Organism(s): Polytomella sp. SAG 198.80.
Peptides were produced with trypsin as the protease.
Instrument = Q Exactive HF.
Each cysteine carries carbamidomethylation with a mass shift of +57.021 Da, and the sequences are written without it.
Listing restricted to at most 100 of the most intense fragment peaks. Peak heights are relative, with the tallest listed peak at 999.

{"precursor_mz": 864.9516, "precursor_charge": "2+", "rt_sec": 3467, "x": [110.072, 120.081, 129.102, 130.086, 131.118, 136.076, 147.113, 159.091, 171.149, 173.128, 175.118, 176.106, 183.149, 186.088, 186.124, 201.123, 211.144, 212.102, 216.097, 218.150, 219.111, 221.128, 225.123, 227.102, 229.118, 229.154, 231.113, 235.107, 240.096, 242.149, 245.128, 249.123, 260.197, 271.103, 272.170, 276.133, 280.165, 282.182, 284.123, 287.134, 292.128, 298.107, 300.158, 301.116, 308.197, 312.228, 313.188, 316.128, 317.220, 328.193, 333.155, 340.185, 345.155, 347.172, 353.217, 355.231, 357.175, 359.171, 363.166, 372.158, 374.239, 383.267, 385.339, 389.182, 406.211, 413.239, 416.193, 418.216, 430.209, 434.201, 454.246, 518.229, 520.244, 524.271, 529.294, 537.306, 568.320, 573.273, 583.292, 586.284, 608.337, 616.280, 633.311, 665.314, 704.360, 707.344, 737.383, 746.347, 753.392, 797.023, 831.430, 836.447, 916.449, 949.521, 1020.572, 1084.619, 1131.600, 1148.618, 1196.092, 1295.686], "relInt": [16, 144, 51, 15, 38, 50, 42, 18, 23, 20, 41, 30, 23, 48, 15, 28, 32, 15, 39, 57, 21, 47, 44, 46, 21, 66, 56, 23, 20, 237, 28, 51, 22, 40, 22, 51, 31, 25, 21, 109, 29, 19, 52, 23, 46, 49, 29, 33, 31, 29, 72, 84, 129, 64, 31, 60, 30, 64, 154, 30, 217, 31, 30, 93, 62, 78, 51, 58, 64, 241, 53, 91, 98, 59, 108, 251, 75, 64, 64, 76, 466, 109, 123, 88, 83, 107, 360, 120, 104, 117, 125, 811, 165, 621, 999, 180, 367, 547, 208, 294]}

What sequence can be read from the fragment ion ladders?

The 2+ precursor at m/z 864.9516 corresponds to a neutral mass of 1727.889 Da.

y fragments, read from the C-terminus, starting with one water and one proton (19.018):
y1 147.113: +128.095 = K
y2 218.150: +71.037 = A
y3 317.220: +99.070 = V
y4 374.239: +57.019 = G
y5 537.306: +163.067 = Y
y6 608.337: +71.031 = A
y7 737.383: +129.046 = E
y8 836.447: +99.064 = V
y9 949.521: +113.074 = L/I
y10 1020.572: +71.051 = A
y11 1148.618: +128.046 = Q
y12 1295.686: +147.068 = F
MH+ - last y ion: 433.21 = unidentified residues

b ions read from the N-terminal end; the starting point is a proton (1.007):
b2 249.123: +248.116 = perhaps F + T (order unknown)
b3 363.166: +114.043 = N
b4 434.201: +71.035 = A

From these steps alone: [248.116 Da]NAFQALVEAYGVAK. Mass does not tell L from I, so L stands for either.

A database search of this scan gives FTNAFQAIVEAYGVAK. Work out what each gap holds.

FT weighs 248.116, for the gap of 248.116.
Peptide mass: 1727.888 Da (calculated).

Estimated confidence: 0.99
Annotated peaks: 147.113 -> y1, 218.150 -> y2, 317.220 -> y3, 374.239 -> y4, 537.306 -> y5, 608.337 -> y6, 737.383 -> y7, 836.447 -> y8, 949.521 -> y9, 1020.572 -> y10, 1148.618 -> y11, 1295.686 -> y12, 249.123 -> b2, 363.166 -> b3, 434.201 -> b4, 129.102 -> y1-H2O, 130.086 -> y1-NH3, 201.123 -> y2-NH3, 1131.600 -> y11-NH3, 231.113 -> b2-H2O, 345.155 -> b3-H2O, 416.193 -> b4-H2O, 221.128 -> a2, 186.088 -> int NA, 216.097 -> int TN, 219.111 -> int AF, 229.118 -> int VE, 235.107 -> int AY, 276.133 -> int FQ, 287.134 -> int TNA, 292.128 -> int AYG, 300.158 -> int VEA, 313.188 -> int QAI, 333.155 -> int NAF, 347.172 -> int AFQ, 413.239 -> int AIVE, 120.081 -> Imm-F, 136.076 -> Imm-Y